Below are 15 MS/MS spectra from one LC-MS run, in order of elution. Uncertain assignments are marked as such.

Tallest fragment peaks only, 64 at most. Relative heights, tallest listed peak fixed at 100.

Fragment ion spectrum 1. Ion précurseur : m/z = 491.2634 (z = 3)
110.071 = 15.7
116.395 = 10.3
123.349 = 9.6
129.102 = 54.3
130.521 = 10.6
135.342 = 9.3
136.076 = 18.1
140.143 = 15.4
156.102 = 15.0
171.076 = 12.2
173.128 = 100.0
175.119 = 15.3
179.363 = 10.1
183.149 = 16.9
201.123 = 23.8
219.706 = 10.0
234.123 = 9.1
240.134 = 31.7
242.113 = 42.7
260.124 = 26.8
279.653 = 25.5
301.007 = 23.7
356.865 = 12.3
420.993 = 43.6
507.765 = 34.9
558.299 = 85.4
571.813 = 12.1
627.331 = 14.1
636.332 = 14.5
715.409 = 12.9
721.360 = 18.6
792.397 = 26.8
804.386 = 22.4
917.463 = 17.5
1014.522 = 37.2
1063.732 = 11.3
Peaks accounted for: -
Possible peptides: no confident match

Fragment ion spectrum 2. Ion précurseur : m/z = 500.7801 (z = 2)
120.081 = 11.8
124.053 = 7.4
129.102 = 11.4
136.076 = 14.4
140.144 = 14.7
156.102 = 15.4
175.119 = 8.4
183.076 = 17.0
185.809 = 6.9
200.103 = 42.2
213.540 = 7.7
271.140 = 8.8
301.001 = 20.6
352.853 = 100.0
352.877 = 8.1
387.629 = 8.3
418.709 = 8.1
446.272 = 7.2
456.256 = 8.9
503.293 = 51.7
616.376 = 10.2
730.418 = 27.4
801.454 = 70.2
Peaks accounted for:
ion	m/z
y1	175.119
b2-NH3	183.076
b2	200.103
b3	271.140
y3	446.272
y4	503.293
y5	616.376
y6	730.418
y7	801.454
Possible peptides:
* AQANLGAK[Lactyl]R (high, 90%)
Modifications: lactylation on K8
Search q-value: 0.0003

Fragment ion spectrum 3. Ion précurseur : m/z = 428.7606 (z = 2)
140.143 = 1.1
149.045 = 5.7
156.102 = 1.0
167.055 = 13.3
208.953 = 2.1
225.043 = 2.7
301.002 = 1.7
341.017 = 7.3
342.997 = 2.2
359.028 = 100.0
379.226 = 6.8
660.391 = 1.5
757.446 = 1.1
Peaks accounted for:
ion	m/z
y6²⁺	379.226
y5	660.391
y6	757.446
Possible peptides:
* VPDVVK[Lactyl]K (very low, 35%)

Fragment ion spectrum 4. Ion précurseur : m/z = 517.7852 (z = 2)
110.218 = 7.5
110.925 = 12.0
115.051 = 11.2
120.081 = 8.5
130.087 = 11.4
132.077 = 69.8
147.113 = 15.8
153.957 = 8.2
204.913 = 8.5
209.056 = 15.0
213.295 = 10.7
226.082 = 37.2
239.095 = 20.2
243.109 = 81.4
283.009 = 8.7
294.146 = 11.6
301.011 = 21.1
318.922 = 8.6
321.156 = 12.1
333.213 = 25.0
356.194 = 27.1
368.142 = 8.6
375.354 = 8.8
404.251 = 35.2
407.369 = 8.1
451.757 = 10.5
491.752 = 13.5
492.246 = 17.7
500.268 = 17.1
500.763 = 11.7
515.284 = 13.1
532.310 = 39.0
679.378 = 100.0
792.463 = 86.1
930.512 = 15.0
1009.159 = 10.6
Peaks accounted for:
ion	m/z
Imm-F	120.081
y1-NH3	130.087
y1	147.113
b2-NH3	226.082
b2	243.109
y2	333.213
b3	356.194
y3	404.251
y4-NH3	515.284
y4	532.310
y5	679.378
y6	792.463
Possible peptides:
* NQLFQAK[Carboxymethyl]K (moderate, 75%)

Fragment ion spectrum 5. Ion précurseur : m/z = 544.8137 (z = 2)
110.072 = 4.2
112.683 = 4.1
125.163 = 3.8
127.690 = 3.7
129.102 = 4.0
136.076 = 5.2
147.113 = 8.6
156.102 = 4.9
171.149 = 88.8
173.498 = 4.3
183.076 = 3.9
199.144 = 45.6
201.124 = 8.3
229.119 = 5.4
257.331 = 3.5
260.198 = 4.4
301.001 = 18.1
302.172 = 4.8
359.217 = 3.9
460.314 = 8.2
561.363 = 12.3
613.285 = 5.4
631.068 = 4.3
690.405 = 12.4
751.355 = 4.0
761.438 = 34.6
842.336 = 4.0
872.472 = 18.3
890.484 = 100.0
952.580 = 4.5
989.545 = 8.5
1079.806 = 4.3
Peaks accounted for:
ion	m/z
y1-H2O	129.102
y1	147.113
a2	171.149
b2	199.144
internal-VE-CO	201.124
internal-VE	229.119
y2	260.198
internal-TK[Lactyl]	302.172
y3	460.314
y4	561.363
y5	690.405
y6	761.438
y7-H2O	872.472
y7	890.484
y8	989.545
Possible peptides:
* VVEAETK[Lactyl]LK (high, 90%)
Modifications: lactylation on K7
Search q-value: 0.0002

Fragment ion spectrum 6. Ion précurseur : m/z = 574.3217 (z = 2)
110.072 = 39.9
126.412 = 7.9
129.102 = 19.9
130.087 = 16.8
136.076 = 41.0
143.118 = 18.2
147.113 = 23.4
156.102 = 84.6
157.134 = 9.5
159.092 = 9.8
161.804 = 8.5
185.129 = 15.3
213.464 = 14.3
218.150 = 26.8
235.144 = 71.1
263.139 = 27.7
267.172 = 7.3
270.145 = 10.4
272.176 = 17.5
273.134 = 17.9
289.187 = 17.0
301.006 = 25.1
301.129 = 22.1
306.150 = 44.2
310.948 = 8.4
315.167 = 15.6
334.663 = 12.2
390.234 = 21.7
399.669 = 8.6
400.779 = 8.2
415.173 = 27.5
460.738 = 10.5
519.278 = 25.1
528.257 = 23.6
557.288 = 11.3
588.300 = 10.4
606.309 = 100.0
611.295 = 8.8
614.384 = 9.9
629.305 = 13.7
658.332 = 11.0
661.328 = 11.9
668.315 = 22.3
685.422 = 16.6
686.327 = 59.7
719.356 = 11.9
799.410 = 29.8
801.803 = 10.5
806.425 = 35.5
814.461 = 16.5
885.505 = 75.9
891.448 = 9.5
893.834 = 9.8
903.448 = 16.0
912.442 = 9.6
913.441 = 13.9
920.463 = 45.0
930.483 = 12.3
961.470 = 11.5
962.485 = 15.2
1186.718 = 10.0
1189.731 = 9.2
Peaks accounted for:
ion	m/z
y1-H2O	129.102
y1-NH3	130.087
Imm-Y	136.076
y1	147.113
a2	235.144
b2	263.139
y5	614.384
y6	685.422
y7	814.461
y8	885.505
Possible peptides:
* YVAEAGPK[Lactyl]LK (high, 90%)
Modifications: lactylation on K8
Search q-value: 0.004

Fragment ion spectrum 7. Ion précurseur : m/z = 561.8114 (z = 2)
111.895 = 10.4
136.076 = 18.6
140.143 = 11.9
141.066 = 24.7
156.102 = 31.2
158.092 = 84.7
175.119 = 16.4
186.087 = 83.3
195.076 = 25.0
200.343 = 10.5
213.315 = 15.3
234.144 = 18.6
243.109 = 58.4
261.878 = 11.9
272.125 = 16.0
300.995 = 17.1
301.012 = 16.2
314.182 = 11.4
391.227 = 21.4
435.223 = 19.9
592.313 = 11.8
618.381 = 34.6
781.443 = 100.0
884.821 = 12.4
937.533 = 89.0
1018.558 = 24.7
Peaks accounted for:
ion	m/z
Imm-Y	136.076
a2	158.092
b2	186.087
y2	234.144
b3	243.109
y6²⁺	391.227
internal-YAK[Lactyl]	435.223
y5	618.381
y6	781.443
y8	937.533
Possible peptides:
* NAGVYAK[Lactyl]LSK (high, 85%)
Modifications: lactylation on K7
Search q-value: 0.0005

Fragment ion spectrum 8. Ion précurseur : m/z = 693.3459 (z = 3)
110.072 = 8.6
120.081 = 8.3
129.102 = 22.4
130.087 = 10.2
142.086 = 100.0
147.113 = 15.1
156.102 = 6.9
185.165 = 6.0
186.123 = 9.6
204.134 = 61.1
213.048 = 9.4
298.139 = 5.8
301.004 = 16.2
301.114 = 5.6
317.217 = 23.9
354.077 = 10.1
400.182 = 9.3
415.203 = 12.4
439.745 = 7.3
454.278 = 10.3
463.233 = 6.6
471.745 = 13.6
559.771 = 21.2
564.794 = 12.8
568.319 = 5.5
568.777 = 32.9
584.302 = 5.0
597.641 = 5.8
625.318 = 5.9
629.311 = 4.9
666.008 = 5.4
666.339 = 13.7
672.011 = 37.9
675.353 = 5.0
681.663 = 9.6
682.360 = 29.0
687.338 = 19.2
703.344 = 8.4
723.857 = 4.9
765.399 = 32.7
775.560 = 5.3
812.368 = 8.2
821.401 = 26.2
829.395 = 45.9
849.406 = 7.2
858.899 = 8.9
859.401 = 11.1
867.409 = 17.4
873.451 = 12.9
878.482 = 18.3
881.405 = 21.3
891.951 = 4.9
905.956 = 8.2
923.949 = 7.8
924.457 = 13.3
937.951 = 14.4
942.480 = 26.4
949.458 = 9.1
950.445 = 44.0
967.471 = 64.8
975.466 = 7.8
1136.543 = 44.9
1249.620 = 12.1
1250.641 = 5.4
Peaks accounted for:
ion	m/z
Imm-H	110.072
Imm-F	120.081
y1-H2O	129.102
y1-NH3	130.087
y1	147.113
y2-H2O	186.123
y2	204.134
y3	317.217
y7²⁺	415.203
y8-CH4SO²⁺	439.745
y4	454.278
y8-NH3²⁺	463.233
y8²⁺	471.745
b9-H2O²⁺	559.771
y5	568.319
b9²⁺	568.777
y14³⁺	597.641
b10²⁺	625.318
precursor-CH4SO³⁺	672.011
y6	682.360
precursor-H2O³⁺	687.338
y7-CH4SO	765.399
y7-NH3	812.368
y7	829.395
y8-CH4SO	878.482
b14²⁺	881.405
b15²⁺	937.951
y8	942.480
b9	1136.543
b10	1249.620
Possible peptides:
* ATDKTFEEK[hydroxyisobutyryl]LM[Oxidation]NNHLGK (high, 85%)
Modifications: hydroxyisobutyrylation on K9 and oxidation on M11

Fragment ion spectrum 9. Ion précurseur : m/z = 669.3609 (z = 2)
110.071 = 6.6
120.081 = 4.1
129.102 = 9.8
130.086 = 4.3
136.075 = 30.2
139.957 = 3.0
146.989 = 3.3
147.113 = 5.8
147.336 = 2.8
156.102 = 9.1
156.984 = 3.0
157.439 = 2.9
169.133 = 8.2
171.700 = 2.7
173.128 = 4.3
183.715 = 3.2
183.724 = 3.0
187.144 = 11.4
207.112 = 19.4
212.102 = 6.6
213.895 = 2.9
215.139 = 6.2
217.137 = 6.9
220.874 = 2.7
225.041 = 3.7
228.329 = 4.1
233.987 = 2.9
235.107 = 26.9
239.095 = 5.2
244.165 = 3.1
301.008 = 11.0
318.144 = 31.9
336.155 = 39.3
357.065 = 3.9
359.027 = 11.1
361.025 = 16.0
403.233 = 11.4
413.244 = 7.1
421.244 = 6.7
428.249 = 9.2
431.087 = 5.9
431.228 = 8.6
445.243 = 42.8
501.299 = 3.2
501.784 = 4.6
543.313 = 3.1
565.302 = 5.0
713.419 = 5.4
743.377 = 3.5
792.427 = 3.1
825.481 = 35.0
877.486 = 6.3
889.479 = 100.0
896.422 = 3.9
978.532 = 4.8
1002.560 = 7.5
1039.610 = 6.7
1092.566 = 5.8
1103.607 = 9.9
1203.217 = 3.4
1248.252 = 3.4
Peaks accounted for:
ion	m/z
y1-H2O	129.102
y1-NH3	130.086
Imm-Y	136.075
y1	147.113
internal-TL-CO	187.144
a2	207.112
internal-PN	212.102
internal-TL	215.139
b2	235.107
b3-H2O	318.144
b3	336.155
y7-CH4SO²⁺	413.244
b4-H2O	431.228
y7²⁺	445.243
y4-CH4SO	501.299
y8²⁺	501.784
y4	565.302
internal-PNIM[Oxidation]K[Lactyl]A	743.377
y6	792.427
y7-CH4SO	825.481
y7	889.479
y8	1002.560
y9-CH4SO	1039.610
y9	1103.607
Possible peptides:
* YATLPNIM[Oxidation]K[Lactyl]AK (high, 90%)
Modifications: oxidation on M8 and lactylation on K9
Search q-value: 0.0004

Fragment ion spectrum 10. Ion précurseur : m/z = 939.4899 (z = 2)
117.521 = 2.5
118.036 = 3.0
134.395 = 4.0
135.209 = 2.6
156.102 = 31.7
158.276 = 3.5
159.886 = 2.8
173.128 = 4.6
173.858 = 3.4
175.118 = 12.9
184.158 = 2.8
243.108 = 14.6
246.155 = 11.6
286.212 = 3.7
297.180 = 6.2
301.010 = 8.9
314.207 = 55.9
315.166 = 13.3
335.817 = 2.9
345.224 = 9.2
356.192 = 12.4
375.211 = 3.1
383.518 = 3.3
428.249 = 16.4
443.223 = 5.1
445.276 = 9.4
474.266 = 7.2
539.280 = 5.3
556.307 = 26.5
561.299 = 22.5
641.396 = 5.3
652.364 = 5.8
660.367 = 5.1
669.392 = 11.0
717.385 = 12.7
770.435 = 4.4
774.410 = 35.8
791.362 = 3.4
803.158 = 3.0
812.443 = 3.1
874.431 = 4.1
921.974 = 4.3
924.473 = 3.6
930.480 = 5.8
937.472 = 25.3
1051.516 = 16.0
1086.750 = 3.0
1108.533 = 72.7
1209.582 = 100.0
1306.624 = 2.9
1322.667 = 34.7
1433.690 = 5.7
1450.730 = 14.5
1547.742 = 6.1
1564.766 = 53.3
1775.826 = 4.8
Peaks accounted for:
ion	m/z
y1	175.118
internal-NQ	243.108
y2	246.155
a2	286.212
b2-NH3	297.180
b2	314.207
internal-K[Lactyl]N	315.166
y3	345.224
internal-NQL	356.192
b3	428.249
internal-K[Lactyl]NQ	443.223
y4	474.266
b4-NH3	539.280
b4	556.307
y5	561.299
a5	641.396
b5-NH3	652.364
y6	660.367
b5	669.392
y7	717.385
b6	770.435
y8	774.410
y16-NH3²⁺	874.431
b8-NH3	924.473
precursor-H2O²⁺	930.480
y9	937.472
y10	1051.516
y11	1108.533
y12	1209.582
y13	1322.667
y14-NH3	1433.690
y14	1450.730
y15-NH3	1547.742
y15	1564.766
Possible peptides:
* IK[Lactyl]NQLTGNYGGVSEVAR (high, 90%)
Modifications: lactylation on K2
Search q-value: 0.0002

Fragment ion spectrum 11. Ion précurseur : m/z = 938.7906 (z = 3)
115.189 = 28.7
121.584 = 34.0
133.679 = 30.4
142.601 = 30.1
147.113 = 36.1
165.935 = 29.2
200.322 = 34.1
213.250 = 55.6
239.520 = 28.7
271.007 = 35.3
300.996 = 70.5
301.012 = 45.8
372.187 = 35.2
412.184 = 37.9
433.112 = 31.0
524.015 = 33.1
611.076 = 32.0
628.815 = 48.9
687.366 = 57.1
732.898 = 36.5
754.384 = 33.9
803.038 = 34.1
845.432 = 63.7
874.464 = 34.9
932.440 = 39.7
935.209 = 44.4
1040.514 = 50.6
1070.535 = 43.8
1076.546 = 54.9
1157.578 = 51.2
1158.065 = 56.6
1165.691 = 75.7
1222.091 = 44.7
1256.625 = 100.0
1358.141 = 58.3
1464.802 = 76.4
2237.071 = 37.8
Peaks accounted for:
ion	m/z
y1	147.113
b4	372.187
y12²⁺	628.815
y6	687.366
y8	845.432
y18²⁺	1040.514
y10-H2O	1070.535
y20²⁺	1157.578
y21²⁺	1222.091
y12	1256.625
y24²⁺	1358.141
Possible peptides:
* VSNAEYAK[Lactyl]VHQQMPAGWGTPIQDSK (low, 40%)

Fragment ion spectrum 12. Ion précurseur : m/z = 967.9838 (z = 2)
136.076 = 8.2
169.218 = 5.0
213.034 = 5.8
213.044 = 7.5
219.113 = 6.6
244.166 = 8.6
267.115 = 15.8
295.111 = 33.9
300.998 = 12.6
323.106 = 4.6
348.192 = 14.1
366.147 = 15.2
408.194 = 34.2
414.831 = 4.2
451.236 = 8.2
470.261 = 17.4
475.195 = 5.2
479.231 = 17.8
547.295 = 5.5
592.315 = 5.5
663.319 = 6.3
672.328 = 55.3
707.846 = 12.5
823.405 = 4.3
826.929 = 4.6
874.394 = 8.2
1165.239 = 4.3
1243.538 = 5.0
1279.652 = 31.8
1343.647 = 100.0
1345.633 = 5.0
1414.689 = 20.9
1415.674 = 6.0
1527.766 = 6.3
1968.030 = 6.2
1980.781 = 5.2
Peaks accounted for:
ion	m/z
Imm-Y	136.076
y2	244.166
a2	267.115
b2	295.111
b3	408.194
y4	470.261
b5	592.315
y11-H2O²⁺	663.319
y11²⁺	672.328
y12²⁺	707.846
y11-CH4SO	1279.652
y11	1343.647
y12	1414.689
y13	1527.766
Possible peptides:
* YMILAPATM[Oxidation]QK[Lactyl]EPEPK (very low, 35%)

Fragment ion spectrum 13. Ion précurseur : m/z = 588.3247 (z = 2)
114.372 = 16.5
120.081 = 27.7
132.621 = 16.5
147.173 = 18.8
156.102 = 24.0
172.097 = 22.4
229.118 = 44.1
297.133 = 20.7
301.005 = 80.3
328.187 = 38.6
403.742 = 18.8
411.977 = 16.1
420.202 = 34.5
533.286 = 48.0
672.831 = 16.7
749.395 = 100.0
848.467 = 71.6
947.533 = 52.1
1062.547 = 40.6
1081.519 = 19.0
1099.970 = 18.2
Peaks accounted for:
ion	m/z
b2	229.118
b3	328.187
y5	749.395
y6	848.467
y7	947.533
y8	1062.547
Possible peptides:
* IDVVK[Lactyl]LM[Oxidation]NR (high, 90%)
Modifications: lactylation on K5 and oxidation on M7
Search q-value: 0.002

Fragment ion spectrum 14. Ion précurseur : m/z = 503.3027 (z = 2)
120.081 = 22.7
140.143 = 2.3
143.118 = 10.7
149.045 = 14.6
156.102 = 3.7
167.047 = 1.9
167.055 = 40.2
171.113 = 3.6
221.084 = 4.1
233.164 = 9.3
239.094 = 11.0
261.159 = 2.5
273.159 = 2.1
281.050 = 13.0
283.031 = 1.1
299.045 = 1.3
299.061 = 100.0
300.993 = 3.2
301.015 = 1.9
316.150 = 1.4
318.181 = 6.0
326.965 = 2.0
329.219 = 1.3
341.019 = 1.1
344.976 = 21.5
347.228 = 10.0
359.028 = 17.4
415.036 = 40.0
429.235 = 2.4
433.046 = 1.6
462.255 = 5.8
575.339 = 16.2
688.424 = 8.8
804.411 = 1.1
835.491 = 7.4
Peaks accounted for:
ion	m/z
Imm-F	120.081
a2	143.118
b2	171.113
b3	318.181
y2-H2O	329.219
y2	347.228
internal-IDK[Lactyl]	429.235
y3	462.255
y4	575.339
y5	688.424
y6	835.491
Possible peptides:
* GLFIIDK[Lactyl]K (moderate, 80%)
* GLFIIDKK[Lactyl] (very low, 5%)

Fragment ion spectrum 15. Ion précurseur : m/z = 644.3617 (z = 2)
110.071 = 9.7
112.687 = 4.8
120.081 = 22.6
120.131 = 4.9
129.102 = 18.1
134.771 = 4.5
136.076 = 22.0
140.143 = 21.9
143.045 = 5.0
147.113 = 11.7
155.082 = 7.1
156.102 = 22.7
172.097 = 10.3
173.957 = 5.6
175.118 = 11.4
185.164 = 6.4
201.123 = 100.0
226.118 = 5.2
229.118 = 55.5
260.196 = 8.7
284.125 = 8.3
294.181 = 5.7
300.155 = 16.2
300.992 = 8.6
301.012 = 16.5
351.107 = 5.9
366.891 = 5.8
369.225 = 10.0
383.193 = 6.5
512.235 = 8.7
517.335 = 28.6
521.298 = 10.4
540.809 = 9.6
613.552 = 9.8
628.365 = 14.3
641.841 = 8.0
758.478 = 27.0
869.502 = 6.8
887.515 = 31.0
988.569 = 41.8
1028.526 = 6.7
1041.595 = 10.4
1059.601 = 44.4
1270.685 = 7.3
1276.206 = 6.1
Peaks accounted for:
ion	m/z
y1-H2O	129.102
y1	147.113
a2	201.123
b2	229.118
y2	260.196
b3	300.155
b4-H2O	383.193
b5-H2O	512.235
y4	517.335
y9-H2O²⁺	521.298
y5-NH3	628.365
y6	758.478
y7-H2O	869.502
y7	887.515
y8	988.569
b9	1028.526
y9-H2O	1041.595
y9	1059.601
Possible peptides:
* DIATELQGK[Lactyl]LK (high, 90%)
Modifications: lactylation on K9
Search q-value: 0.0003

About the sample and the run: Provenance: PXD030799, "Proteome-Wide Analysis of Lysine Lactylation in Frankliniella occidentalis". Sampled organism(s): Frankliniella sp. BIOUG14947-G11. Whole thrips ground in liquid nitrogen, urea lysis, TCA precipitation, trypsin digestion, anti-L-lactyllysine antibody immunoaffinity enrichment; nanoLC reversed-phase C18, 60 min gradient, Orbitrap data-dependent MS/MS (HCD). The sample: material: whole insect; extract: anti-lactyllysine immunoaffinity enrichment. Cleaved with trypsin. Instrument: Q Exactive HF, HCD.